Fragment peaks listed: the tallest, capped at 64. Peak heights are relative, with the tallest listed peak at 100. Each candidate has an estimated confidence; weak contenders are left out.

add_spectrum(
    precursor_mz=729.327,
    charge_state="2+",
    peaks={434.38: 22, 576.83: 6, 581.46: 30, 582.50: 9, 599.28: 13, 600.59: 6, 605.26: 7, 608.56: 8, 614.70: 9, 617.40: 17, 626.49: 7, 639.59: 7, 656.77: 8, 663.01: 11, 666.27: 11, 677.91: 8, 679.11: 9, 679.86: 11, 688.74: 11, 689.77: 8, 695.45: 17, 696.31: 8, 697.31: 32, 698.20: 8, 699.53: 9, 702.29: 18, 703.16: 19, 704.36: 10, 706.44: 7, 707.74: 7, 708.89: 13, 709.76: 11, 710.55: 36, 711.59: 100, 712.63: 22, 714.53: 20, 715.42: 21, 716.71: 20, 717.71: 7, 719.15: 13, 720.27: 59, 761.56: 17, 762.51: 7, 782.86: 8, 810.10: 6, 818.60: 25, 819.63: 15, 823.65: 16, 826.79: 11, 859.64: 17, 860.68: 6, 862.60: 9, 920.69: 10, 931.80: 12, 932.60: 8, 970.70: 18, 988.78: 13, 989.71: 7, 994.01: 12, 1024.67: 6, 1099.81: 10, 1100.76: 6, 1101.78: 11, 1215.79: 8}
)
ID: ETQEM[+15.9949]LEFSAEK
Chance of being right: 0.99
Mods: oxidation on M5
Theoretical neutral mass: 1456.6392 Da
Matched intensity: 25%
Bonds covered: 7 of 11
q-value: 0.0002
Precursor neutral mass: 1456.639 Da
Residues whose order the peaks leave open: E1-T2, S9-K12
Matched peaks:
mz,ion
434.38,y4
581.46,y5 +F
710.55,y6 +E
823.65,y7 +L
970.70,y8 +M[+15.9949]
1099.81,y9 +E
614.70,y10^2 +Q
1024.67,b8
617.40,b5-H2O
720.27,precursor-H2O^2
582.50,y5 M+1
1100.76,y9 M+1

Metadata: The sample analysed here came from Selaginella moellendorffii. Digestion: trypsin. The mass spectrometer used for acquisition was Orbitrap Fusion Lumos. Expect fragment mass errors of up to 0.5 m/z.